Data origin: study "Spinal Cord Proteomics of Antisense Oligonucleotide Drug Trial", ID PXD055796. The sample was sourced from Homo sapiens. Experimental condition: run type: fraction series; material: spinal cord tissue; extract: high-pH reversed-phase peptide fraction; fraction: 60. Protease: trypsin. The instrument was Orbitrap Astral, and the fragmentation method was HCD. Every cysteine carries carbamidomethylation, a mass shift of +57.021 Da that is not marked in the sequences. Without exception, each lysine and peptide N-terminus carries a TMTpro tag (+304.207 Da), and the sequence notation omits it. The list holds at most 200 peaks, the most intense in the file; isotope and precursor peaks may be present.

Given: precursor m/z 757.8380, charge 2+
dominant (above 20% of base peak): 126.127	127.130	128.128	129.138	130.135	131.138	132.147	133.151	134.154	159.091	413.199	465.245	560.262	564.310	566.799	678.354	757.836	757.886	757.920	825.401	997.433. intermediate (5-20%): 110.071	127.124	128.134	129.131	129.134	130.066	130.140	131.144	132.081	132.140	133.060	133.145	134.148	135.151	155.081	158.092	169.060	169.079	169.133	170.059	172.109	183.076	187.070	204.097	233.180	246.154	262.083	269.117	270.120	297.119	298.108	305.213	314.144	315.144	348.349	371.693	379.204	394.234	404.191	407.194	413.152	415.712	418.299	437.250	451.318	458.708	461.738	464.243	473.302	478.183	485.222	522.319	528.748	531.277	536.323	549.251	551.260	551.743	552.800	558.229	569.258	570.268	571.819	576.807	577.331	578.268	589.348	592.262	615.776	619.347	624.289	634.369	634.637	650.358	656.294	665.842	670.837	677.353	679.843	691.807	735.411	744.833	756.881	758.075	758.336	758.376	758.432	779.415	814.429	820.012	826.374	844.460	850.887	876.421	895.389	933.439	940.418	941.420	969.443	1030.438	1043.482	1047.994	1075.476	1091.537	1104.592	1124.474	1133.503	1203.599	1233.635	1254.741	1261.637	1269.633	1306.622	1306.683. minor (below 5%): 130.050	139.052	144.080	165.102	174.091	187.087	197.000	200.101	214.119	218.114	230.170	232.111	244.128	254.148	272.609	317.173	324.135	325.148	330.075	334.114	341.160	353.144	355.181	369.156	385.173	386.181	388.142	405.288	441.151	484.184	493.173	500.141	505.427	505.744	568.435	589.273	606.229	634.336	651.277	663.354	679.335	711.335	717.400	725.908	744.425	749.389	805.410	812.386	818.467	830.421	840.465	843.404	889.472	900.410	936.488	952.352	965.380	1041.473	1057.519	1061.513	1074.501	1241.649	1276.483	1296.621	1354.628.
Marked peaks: y2 at 204.097 | b1 at 465.245 | b2 at 564.310 | b3 at 678.354 | b4 at 825.401 | b5 at 940.418 | b6 at 997.433 | y2-NH3 at 187.070 | y3-H2O at 314.144 | y5-NH3 at 558.229 | b5-CH4SO at 876.421 | b6-CH4SO at 933.439 | a1 at 437.250 | a2 at 536.323 | a3 at 650.358 | a6 at 969.443 | prec++ at 757.836 | internal WQA at 386.181 | imm W at 159.091 | tag ion at 305.213 | tag reporter at 126.127 | tag reporter at 127.124 | tag reporter at 127.130 | tag reporter at 128.128 | tag reporter at 128.134 | tag reporter at 129.131 | tag reporter at 129.134 | tag reporter at 129.138 | tag reporter at 130.135 | tag reporter at 130.140 | tag reporter at 131.138 | tag reporter at 131.144 | tag reporter at 132.140 | tag reporter at 132.147 | tag reporter at 133.145 | tag reporter at 133.151 | tag reporter at 134.148 | tag reporter at 134.154 | tag reporter at 135.151
Best hit: CVNM(+15.99)DGWQAN
How sure: 99%
Modified residues: oxidation on M4 | Formula: C56[13C]7H96N16[15N]2O21S2 | Monoisotopic mass: 1513.6614 Da | Backbone bonds with an ion: 7 of 9 | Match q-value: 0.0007 | Protein: S-adenosylhomocysteine hydrolase-like protein 1 (AHCYL1, O43865) | Residues: 215-224 | Precursor neutral mass: 1513.661 Da | Order not shown by the fragments: W7-Q8, A9-N10